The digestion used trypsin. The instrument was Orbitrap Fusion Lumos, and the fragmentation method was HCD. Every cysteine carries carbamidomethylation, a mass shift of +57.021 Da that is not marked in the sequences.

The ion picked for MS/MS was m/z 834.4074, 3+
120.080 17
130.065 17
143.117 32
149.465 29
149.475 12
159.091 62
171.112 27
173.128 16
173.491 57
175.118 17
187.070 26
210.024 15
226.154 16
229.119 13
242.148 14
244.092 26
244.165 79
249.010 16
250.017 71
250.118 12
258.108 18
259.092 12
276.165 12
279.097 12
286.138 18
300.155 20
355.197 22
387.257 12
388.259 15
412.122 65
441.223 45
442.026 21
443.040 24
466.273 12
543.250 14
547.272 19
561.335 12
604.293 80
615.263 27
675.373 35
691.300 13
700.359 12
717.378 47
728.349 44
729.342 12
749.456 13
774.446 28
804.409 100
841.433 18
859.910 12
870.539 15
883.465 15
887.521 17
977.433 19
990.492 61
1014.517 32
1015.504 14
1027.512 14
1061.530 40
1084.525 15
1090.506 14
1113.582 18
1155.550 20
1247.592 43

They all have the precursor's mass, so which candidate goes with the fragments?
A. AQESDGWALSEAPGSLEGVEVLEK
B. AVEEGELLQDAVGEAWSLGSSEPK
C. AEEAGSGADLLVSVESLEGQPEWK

The answer is B. The b and y ions that match come to 0 for A, 15 for B and 0 for C.

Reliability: 99%
Assignments:
804.409  y8
604.293  y6
244.165  y2
159.091  imm W
990.492  y9
717.378  y7
728.349  b7
1247.592  y12
1061.530  y10
143.117  a2
171.112  b2
615.263  b6
187.070  EG internal
244.092  QD internal
355.197  y3-H2O
1155.550  b11
300.155  b3
547.272  y5
258.108  GEA internal
286.138  DAV internal
841.433  b8
226.154  y2-H2O
1084.525  b10
242.148  LQ internal
229.119  VE internal
700.359  y7-NH3
259.092  EE internal